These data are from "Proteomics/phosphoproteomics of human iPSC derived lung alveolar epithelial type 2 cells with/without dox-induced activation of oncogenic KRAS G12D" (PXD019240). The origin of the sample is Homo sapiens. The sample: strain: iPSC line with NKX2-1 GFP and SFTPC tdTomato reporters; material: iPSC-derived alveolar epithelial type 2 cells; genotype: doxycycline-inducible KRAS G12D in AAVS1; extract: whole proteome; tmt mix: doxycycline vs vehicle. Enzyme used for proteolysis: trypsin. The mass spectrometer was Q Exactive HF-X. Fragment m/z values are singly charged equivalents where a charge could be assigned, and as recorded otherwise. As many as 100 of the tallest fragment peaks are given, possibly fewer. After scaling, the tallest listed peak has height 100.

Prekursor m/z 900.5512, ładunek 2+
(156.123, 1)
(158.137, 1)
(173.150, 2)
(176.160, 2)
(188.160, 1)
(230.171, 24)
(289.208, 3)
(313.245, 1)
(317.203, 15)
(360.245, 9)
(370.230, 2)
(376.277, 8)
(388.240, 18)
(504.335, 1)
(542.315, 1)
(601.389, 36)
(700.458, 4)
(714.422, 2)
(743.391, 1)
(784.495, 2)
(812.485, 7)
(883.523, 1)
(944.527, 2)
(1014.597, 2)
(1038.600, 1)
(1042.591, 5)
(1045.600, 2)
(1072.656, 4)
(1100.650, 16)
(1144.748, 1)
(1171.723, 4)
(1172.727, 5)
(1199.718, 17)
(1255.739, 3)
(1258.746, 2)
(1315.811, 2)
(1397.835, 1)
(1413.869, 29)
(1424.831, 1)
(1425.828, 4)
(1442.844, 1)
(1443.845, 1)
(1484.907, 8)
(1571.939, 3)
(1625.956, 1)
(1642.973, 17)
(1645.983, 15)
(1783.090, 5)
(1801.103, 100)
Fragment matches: 376.277: y1, 504.335: y2, 601.389: y3, 700.458: y4, 1144.748: y6, 1315.811: y9, 317.203: b1, 388.240: b2, 542.315: b4, 743.391: b7, 1100.650: b8, 1199.718: b9, 1424.831: b11, 370.230: b2-H2O, 289.208: a1, 360.245: a2, 1072.656: a8, 1171.723: a9, 230.171: whole tag, 1172.727: a9 13C
Best match: [TMT6plex]-SAPGGGSK[TMT6plex]VPQK[TMT6plex] - 99%
Mass error: +0.3 ppm
Share of listed intensity explained: 44%
Cleavages seen: 10 of 11
Protein match: Nucleophosmin (NPM1, P06748)
Position in protein: 143-154
Protein's organism: Homo sapiens
Residues the ladder does not order: none